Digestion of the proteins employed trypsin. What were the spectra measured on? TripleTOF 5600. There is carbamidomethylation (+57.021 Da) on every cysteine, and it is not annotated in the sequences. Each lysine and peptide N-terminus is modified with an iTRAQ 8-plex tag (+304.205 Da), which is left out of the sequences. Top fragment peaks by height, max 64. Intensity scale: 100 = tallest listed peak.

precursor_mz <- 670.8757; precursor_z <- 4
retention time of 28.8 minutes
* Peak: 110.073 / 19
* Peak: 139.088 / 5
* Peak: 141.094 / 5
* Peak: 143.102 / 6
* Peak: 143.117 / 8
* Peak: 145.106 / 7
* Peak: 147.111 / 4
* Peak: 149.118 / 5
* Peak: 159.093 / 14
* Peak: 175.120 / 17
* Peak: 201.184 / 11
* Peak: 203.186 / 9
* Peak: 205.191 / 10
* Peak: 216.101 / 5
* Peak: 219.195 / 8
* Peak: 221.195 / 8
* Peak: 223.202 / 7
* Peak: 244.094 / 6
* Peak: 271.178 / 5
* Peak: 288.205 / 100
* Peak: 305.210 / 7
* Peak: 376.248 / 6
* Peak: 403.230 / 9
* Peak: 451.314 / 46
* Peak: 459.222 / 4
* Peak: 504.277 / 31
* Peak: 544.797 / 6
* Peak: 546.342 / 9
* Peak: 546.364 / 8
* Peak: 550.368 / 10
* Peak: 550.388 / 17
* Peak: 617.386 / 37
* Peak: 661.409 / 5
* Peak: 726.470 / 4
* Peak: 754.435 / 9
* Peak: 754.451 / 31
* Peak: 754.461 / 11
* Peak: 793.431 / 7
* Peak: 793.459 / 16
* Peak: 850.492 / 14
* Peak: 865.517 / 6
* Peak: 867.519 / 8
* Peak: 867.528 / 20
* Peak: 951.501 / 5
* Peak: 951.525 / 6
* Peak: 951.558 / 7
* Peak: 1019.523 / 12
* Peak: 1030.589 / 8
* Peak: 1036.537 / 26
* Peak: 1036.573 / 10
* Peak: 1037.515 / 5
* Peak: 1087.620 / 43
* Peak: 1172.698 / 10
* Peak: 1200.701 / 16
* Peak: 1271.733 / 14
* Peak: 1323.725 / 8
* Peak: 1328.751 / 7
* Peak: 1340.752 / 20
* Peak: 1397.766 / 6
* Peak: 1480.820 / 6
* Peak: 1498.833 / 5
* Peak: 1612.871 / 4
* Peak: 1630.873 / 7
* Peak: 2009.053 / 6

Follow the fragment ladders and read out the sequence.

Precursor m/z 670.8757 at 4+ works out to 2679.474 Da neutral mass.

y-ion series, C-terminus onward, starting at 19.018 (water plus a proton):
y1 451.314: +432.296 = K(+304.21)
y2 550.388: +99.074 = V
y4 793.459: +243.071 = maybe D + Q, or E + N; order not shown
y5 850.492: +57.033 = G
y6 951.525: +101.033 = T
Intact peptide (MH+) less the final y ion: 1728.96 = a gap that this step does not resolve

Series: b; read from: N-terminus; start: a proton (1.007):
b1 376.248: +375.241 = A with the terminal +304.21
b3 546.364: +170.116 = maybe A + V, or G + L/I; order not shown
b4 617.386: +71.022 = A
b5 754.451: +137.065 = H
b6 867.528: +113.077 = L/I
b7 1030.589: +163.061 = Y
b8 1087.620: +57.031 = G
b9 1200.701: +113.081 = L/I
b10 1271.733: +71.032 = A
b11 1328.751: +57.018 = G
b 1630.873: +302.122 = a gap that this step does not resolve

The complement of y 951.525 lies 99.09 from b 1630.873: V

Together the steps give A<gap 170.116>AHLYGLAG<gap 302.122>VTG<gap 243.071>VK, with each open stretch written as its mass. Any L could be I.

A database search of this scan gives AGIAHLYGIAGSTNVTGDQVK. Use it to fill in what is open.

- GI: calculated 170.106, observed 170.116
- STN: calculated 302.123, observed 302.122
- DQ: calculated 243.086, observed 243.071
Its calculated mass is 2679.481 Da, and the precursor gives 2679.474.

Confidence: 99%
Ions assigned: 451.314: y(1) | 550.388: y(2) | 793.459: y(4) | 850.492: y(5) | 951.525: y(6) | 1480.820: y(12) | 376.248: b(1) | 546.364: b(3) | 617.386: b(4) | 754.451: b(5) | 867.528: b(6) | 1030.589: b(7) | 1087.620: b(8) | 1200.701: b(9) | 1271.733: b(10) | 1328.751: b(11) | 1630.873: b(14) | 661.409: y(3)-NH3 | 1397.766: b(12)-H2O | 1498.833: b(13)-H2O | 1612.871: b(14)-H2O | 1172.698: a(9) | 244.094: int. DQ | 110.073: H immonium | 305.210: cleaved tag